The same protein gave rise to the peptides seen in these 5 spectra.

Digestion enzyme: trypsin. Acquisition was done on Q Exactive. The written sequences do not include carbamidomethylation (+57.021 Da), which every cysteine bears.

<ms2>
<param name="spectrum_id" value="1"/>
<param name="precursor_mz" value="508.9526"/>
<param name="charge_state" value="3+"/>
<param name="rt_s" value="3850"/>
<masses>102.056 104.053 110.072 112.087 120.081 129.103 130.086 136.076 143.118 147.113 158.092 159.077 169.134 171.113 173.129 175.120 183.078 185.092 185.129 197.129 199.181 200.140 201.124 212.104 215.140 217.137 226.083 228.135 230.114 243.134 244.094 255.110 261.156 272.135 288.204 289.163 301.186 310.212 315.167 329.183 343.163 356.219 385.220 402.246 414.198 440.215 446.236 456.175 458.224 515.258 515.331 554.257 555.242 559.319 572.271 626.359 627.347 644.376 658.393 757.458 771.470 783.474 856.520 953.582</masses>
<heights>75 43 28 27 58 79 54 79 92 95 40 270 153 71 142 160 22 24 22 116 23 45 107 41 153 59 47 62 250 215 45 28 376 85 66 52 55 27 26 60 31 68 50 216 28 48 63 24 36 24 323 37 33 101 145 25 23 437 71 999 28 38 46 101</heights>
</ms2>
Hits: {"SAAVENPVIEILNR": "confident"}
Peak assignments: Imm-E (102.056); Imm-R-NH3 (112.087); AV-CO internal (143.118); y1-NH3 (158.092); b2 (159.077); PV-CO internal (169.134); AV internal (171.113); y1 (175.120); PV internal (197.129); LN-CO internal (200.140); b3-H2O (212.104); IE-CO internal (215.140); EN-H2O internal (226.083); LN internal (228.135); b3 (230.114); IE internal (243.134); EN internal (244.094); y2-NH3 (272.135); y2 (289.163); a4 (301.186); PVI internal (310.212); b4 (329.183); VEN internal (343.163); IEI internal (356.219); y3-NH3 (385.220); y3 (402.246); AVEN internal (414.198); b5-H2O (440.215); b5 (458.224); y4 (515.331); b6-H2O (554.257); b6-NH3 (555.242); b6 (572.271); y5-H2O (626.359); y5-NH3 (627.347); y5 (644.376); y6 (757.458); y7 (856.520); y8 (953.582)
Likely interfering peptide: SLEANIQLVLNNAK (3+, m/z 509.62): y1 (147.113); b2 (201.124); y4 (446.236); y5 (559.319); y6 (658.393); y7 (771.470)

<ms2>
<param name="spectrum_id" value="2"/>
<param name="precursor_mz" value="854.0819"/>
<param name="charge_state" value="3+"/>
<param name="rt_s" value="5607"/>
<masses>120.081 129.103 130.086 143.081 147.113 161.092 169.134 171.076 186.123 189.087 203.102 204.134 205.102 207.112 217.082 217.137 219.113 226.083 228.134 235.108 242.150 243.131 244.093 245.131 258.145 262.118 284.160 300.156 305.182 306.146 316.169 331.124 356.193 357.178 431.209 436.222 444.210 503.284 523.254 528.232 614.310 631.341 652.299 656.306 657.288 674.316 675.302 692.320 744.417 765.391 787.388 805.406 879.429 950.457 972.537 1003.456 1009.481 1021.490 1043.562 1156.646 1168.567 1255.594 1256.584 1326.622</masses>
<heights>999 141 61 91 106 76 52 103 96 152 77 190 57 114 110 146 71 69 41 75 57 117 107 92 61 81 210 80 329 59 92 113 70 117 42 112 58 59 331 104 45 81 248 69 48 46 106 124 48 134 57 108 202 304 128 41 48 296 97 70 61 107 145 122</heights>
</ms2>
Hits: {"STLENFLSENVASFAANLESMTGK": "confident"}
Peak assignments: Imm-F (120.081); y1-H2O (129.103); y1-NH3 (130.086); AA internal (143.081); y1 (147.113); a2 (161.092); b2-H2O (171.076); y2-H2O (186.123); b2 (189.087); y2 (204.134); SF-CO internal (207.112); SE internal (217.082); FA internal (219.113); EN-H2O internal (226.083); NL internal (228.134); SF internal (235.108); EN internal (244.093); VAS internal (258.145); NF internal (262.118); b3-H2O (284.160); y3 (305.182); ASF internal (306.146); SEN internal (331.124); LEN internal (357.178); b4 (431.209); y4 (436.222); LSEN internal (444.210); y5 (523.254); b5-NH3 (528.232); y6 (652.299); b6-H2O (674.316); b6-NH3 (675.302); b6 (692.320); y7 (765.391); b7-H2O (787.388); b7 (805.406); y8 (879.429); y9 (950.457); b9-H2O (1003.456); b9 (1021.490); y11 (1168.567); y12 (1255.594); y13 (1326.622)
Likely interfering peptide: IMAADSNDSTTDAILADIIQNLEK (3+, m/z 854.76): b2 (245.131); b3 (316.169); y4 (503.284); y5 (631.341); y8 (972.537)

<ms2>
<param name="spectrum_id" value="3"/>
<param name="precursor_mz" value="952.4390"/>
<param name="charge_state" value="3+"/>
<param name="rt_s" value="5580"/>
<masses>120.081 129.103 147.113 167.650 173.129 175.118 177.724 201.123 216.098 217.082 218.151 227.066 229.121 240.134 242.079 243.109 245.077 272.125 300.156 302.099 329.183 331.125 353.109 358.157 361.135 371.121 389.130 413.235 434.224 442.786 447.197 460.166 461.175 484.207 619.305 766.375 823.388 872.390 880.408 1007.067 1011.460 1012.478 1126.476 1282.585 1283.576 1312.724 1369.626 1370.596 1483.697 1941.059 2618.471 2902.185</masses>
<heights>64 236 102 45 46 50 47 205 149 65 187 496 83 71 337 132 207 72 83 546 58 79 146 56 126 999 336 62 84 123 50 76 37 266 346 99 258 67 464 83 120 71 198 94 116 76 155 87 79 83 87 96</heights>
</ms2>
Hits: {"(ac)-SDGSISQDEIDALLSGVDMGGFGGASEAK": "confident"}
Peak assignments: Imm-F (120.081); y1-H2O (129.103); y1 (147.113); y2-NH3 (201.123); SQ internal (216.098); a2 (217.082); y2 (218.151); b2-H2O (227.066); ID internal (229.121); b2 (245.077); GVD internal (272.125); IDA internal (300.156); b3 (302.099); y3-H2O (329.183); SQD internal (331.125); a4 (361.135); b4-H2O (371.121); b4 (389.130); y4 (434.224); SQDE internal (460.166); b5-H2O (484.207); y7 (619.305); y8 (766.375); y9 (823.388); y10 (880.408); y11 (1011.460); y21++ (1012.478); y12 (1126.476); y14 (1282.585); y15 (1369.626)

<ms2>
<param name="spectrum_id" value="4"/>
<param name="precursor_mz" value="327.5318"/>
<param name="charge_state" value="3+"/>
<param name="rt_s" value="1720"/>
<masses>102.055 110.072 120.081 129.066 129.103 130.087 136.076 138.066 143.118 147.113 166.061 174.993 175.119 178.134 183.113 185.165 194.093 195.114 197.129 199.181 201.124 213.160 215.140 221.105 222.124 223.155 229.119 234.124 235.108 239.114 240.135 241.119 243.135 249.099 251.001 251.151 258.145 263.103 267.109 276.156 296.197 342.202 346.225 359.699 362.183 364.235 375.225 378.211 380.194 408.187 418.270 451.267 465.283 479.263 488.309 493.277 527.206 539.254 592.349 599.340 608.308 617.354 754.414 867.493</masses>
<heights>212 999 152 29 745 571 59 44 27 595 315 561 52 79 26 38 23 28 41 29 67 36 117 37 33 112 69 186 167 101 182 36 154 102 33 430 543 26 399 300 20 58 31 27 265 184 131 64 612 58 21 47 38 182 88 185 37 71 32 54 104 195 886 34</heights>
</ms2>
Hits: {"LIHELVEK": "confident"}
Peak assignments: Imm-E (102.055); Imm-H (110.072); y1-H2O (129.103); y1-NH3 (130.087); y1 (147.113); LV-CO internal (185.165); a2 (199.181); VE-CO internal (201.124); LV internal (213.160); EL-CO internal (215.140); IH-CO internal (223.155); VE internal (229.119); HE-CO internal (239.114); EL internal (243.135); HE-H2O internal (249.099); IH internal (251.151); y2-H2O (258.145); HE internal (267.109); y2 (276.156); ELV internal (342.202); b3-H2O (346.225); IHE-H2O internal (362.183); b3 (364.235); y3 (375.225); IHE internal (380.194); a4 (465.283); HELV internal (479.263); y4 (488.309); b4 (493.277); y5-H2O (599.340); y5 (617.354); y6 (754.414); y7 (867.493)

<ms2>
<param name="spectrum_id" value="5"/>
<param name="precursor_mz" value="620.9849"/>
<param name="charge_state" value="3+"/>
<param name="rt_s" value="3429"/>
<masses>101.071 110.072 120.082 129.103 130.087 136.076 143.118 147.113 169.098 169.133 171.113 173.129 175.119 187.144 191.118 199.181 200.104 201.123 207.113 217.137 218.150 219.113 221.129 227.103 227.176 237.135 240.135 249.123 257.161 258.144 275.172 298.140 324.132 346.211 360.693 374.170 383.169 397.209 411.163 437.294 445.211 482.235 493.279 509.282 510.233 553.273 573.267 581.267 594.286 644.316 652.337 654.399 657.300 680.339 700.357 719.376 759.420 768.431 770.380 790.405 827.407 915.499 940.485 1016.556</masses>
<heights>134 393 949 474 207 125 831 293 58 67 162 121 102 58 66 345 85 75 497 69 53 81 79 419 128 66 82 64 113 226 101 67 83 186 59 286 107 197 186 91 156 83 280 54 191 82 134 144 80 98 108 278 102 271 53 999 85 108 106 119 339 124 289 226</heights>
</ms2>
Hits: {"GLSGEHVFLMAPEFAQK": "confident"}
Peak assignments: Imm-Q (101.071); Imm-H (110.072); Imm-F (120.082); y1-H2O (129.103); y1-NH3 (130.087); a2 (143.118); y1 (147.113); AP internal (169.098); b2 (171.113); LS-CO internal (173.129); FA-CO internal (191.118); AQ internal (200.104); LS internal (201.123); FA internal (219.113); PE internal (227.103); HV internal (237.135); b3-H2O (240.135); y2-H2O (257.161); b3 (258.144); y2 (275.172); APE internal (298.140); GEH internal (324.132); y3 (346.211); PEF internal (374.170); SGEH internal (411.163); APEF internal (445.211); y4 (493.279); a6 (553.273); PEFAQ internal (573.267); b6 (581.267); b7 (680.339); y12-H2O++ (700.357); y6 (719.376); y7 (790.405); b8 (827.407); b9 (940.485)

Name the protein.
Flagellar motor switch protein FliN (fliN, A0A0B7H0B5, Treponema phagedenis).

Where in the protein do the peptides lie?
SDGSISQDEIDALLSGVDMGGFGGASEAK (2-30), STLENFLSENVASFAANLESMTGK (40-63), SAAVENPVIEILNR (64-77), GLSGEHVFLMAPEFAQK (98-114), LIHELVEK (204-211).

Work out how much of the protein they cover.
Sequence coverage is 24% (92 of 377 residues).